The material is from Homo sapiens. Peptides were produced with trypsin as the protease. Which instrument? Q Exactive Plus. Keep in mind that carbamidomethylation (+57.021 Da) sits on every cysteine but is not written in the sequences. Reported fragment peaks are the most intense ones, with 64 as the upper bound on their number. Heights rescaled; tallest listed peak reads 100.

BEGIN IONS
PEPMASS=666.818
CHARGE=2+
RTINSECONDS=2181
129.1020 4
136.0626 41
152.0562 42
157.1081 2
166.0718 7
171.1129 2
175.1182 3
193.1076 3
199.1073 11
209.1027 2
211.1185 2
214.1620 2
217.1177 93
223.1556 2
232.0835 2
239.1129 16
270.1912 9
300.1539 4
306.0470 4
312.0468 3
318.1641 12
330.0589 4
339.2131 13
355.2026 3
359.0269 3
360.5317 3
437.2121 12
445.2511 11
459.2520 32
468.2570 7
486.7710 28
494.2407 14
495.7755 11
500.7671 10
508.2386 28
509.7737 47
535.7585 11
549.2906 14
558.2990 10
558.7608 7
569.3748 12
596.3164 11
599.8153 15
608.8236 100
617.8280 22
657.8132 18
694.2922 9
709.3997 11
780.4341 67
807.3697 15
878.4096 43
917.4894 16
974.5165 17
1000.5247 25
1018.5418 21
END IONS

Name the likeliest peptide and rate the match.
RLS(ph)EQLAHTPT
Est. probability: 99%
Competing matches: none in contention

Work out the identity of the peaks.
[(199.1073, "y2-H2O"), (209.1027, "internal AH"), (211.1185, "internal HT-CO"), (217.1177, "y2"), (239.1129, "internal HT"), (270.1912, "b2"), (300.1539, "y3-H2O"), (318.1641, "y3"), (339.2131, "b3-H3PO4"), (355.2026, "b6-H3PO4^2"), (437.2121, "y4-H2O"), (459.2520, "b8-H3PO4^2"), (468.2570, "b4-H3PO4"), (508.2386, "b8^2"), (509.7737, "b9-H3PO4^2"), (558.2990, "b10-H3PO4^2"), (558.7608, "b9^2"), (596.3164, "b5-H3PO4"), (617.8280, "p-H3PO4^2"), (657.8132, "p-H2O^2"), (694.2922, "b5"), (709.3997, "b6-H3PO4"), (780.4341, "b7-H3PO4"), (807.3697, "b6"), (878.4096, "b7"), (917.4894, "b8-H3PO4"), (1018.5418, "b9-H3PO4")]